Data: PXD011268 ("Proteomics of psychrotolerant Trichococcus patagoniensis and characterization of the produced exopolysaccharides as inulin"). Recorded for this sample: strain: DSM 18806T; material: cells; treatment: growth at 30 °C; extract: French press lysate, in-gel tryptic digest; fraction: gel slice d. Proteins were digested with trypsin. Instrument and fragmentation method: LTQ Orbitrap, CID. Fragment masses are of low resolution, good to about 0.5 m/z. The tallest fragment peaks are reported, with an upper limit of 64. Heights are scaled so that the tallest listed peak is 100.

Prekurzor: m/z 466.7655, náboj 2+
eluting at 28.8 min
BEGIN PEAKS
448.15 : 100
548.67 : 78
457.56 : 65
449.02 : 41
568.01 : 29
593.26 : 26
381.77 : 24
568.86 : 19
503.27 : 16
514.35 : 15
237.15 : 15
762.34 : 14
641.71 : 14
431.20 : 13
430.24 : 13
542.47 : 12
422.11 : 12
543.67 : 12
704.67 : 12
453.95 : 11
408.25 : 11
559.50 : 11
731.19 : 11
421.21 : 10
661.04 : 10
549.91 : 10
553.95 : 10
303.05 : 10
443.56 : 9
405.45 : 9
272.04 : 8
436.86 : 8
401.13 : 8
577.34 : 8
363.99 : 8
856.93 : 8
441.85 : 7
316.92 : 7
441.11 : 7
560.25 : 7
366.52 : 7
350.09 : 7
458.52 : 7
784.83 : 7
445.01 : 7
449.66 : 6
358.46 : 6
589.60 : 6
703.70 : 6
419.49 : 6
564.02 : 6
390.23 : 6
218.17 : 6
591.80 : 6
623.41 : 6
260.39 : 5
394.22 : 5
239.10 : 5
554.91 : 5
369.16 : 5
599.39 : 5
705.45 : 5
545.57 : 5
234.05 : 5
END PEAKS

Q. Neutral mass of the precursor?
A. 931.516 Da, i.e. (m/z − 1.00728) × 2.

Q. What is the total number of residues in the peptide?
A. It has 8 residues.

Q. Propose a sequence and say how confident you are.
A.
* AVTFLEPR: 98%

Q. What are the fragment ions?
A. 272.04 y_2+ or b_3+, 381.77 y_6++, 401.13 y_3+, 431.20 y_7++, 457.56 parent-H2O++, 661.04 y_5+ or b_6+, 762.34 y_6+

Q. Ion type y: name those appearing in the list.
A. y3, y6 and y7.